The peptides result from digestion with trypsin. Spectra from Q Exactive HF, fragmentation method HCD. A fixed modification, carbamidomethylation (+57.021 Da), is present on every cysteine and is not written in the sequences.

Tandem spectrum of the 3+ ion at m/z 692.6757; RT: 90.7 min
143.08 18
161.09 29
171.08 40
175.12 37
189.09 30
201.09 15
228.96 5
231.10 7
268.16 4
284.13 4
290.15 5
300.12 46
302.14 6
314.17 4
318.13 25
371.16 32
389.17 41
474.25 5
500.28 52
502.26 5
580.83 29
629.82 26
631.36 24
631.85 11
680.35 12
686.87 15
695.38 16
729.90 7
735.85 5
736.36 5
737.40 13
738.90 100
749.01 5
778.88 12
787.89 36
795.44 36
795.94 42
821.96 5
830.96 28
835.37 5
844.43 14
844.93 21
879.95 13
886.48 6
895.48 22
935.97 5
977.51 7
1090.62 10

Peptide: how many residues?
It has 19 residues.

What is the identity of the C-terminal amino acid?
R, arginine.

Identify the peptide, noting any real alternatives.
STEALSQTPLGRPAS(ph)PLDR (99%)

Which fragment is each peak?
161.09  a2
171.08  b2-H2O
175.12  y1
189.09  b2
201.09  internal-EA
231.10  internal-TE
268.16  internal-PLG
284.13  internal-TEA-H2O
290.15  y2
300.12  b3-H2O
302.14  internal-TEA
314.17  internal-EAL
318.13  b3
371.16  b4-H2O
389.17  b4
474.25  a5
500.28  y4
502.26  b5
580.83  y11-H3PO4^2
629.82  y11^2
631.36  y12-H3PO4^2
680.35  y12^2
695.38  y13-H3PO4^2
735.85  y13-NH3^2
736.36  y13-NH3^2 13C
737.40  y7-H3PO4
738.90  y14-H3PO4^2
778.88  y14-H2O^2
787.89  y14^2
795.44  y15-H3PO4^2
795.94  y15-H3PO4^2 13C
830.96  y16-H3PO4^2
835.37  y7
844.43  y15^2
844.93  y15^2 13C
879.95  y16^2
895.48  y17-H3PO4^2
935.97  y17-NH3^2

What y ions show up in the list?
y1, y2, y4, y7, y11, y12, y14, y15 and y16.

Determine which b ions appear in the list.
b2, b3, b4 and b5.